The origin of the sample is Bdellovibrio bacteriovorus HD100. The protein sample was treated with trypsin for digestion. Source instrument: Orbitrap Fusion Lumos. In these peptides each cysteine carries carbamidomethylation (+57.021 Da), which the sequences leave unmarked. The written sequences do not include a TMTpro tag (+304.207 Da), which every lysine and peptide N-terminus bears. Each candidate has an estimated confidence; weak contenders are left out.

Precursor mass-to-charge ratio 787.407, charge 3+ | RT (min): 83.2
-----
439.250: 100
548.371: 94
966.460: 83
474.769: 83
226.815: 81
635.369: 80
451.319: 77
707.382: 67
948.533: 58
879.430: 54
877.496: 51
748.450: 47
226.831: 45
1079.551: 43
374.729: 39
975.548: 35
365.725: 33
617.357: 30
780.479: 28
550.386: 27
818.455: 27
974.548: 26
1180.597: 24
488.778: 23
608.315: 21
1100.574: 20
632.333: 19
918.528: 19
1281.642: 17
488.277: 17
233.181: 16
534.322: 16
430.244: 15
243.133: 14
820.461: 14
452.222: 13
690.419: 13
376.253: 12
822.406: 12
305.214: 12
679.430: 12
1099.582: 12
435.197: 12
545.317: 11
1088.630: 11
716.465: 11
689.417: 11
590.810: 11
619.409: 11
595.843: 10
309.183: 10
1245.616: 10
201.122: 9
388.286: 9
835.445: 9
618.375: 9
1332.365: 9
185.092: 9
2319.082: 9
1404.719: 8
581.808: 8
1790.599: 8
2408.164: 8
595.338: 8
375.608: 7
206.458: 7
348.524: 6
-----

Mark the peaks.
* 452.222 = y3+ +NYR
* 608.315 = y5+ +GV
* 707.382 = y6+ +V
* 822.406 = y7+ +D
* 879.430 = y8+ +G
* 966.460 = y9+ +S
* 1079.551 = y10+ +L
* 590.810 = y11++ +T
* 1281.642 = y12+ +T
* 376.253 = b1+ +A
* 534.322 = b3+ +SA
* 635.369 = b4+ +T
* 748.450 = b5+ +I
* 877.496 = b6+ +E
* 948.533 = b7+ +A
* 435.197 = y3-NH3+
* 617.357 = b4-H2O+
* 305.214 = whole tag

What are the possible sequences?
{"ASATIEAMTTLSGDVGVNYR": "high"}

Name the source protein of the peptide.
Uncharacterized protein (Bd3000, Q6MIZ4), residues 98 to 117.

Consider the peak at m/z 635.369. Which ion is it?
That peak, m/z 635.369, is b4+: the first 4 residues (ASAT), charge 1+.

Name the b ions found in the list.
b1, b3, b4, b5, b6 and b7.